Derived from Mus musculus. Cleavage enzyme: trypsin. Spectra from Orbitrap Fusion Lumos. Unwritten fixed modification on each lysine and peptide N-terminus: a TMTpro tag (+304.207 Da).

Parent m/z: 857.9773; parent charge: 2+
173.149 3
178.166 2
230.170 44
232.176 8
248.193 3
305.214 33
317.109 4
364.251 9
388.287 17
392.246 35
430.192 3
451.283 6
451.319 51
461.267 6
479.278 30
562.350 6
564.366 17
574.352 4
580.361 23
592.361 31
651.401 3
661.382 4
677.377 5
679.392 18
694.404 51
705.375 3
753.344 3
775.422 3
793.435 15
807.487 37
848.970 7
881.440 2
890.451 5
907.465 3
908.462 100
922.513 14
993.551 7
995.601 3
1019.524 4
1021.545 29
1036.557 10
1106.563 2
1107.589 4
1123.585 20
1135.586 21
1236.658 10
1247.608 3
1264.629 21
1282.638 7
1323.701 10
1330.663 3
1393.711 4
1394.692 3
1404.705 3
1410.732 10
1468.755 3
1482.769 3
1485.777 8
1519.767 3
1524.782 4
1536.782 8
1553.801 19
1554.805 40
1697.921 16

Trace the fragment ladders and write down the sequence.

With m/z 857.9773 and charge 2+, the precursor has a neutral mass of 1713.940 Da.

The y series is read from the C-terminus and starts from water plus a proton (19.018):
y1 451.319: +432.301 = K(+304.21)
y2 580.361: +129.042 = E
y3 694.404: +114.043 = N
y4 807.487: +113.083 = L/I
y5 922.513: +115.026 = D
y6 1036.557: +114.044 = N
y7 1123.585: +87.028 = S
y9 1323.701: +200.116 = possibly L/I + S, or T + V (order not shown)
From the last y ion to the intact peptide (MH+): 391.25 = S with the terminal +304.21

b ladder, starting at 1.007 for a proton, read from the N-terminus:
b1 392.246: +391.239 = S with the terminal +304.21
b2 479.278: +87.032 = S
b3 592.361: +113.083 = L/I
b4 679.392: +87.031 = S
b5 793.435: +114.043 = N
b6 908.462: +115.027 = D
b7 1021.545: +113.083 = L/I
b8 1135.586: +114.041 = N
b9 1264.629: +129.043 = E
Gap between the last b ion and the whole peptide (MH+, less water): 432.31 = K(+304.21)

The assignment is SSLSNDINEK, and calculation gives its mass as 1713.939 Da. These steps cannot tell L from I.

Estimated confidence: 99%
Peaks accounted for:
451.319  y1 +K
580.361  y2 +E
694.404  y3 +N
807.487  y4 +I
922.513  y5 +D
1036.557  y6 +N
1123.585  y7 +S
1323.701  y9 +SL
392.246  b1 +S
479.278  b2 +S
592.361  b3 +L
679.392  b4 +S
793.435  b5 +N
908.462  b6 +D
1021.545  b7 +I
1135.586  b8 +N
1264.629  b9 +E
562.350  y2-H2O
677.377  y3-NH3
1019.524  y6-NH3
1106.563  y7-NH3
461.267  b2-H2O
574.352  b3-H2O
661.382  b4-H2O
775.422  b5-H2O
890.451  b6-H2O
1247.608  b9-NH3
364.251  a1
451.283  a2
564.366  a3
651.401  a4
993.551  a7
1107.589  a8
848.970  precursor-H2O^2
317.109  internal-SND
430.192  internal-LSND
305.214  cleaved tag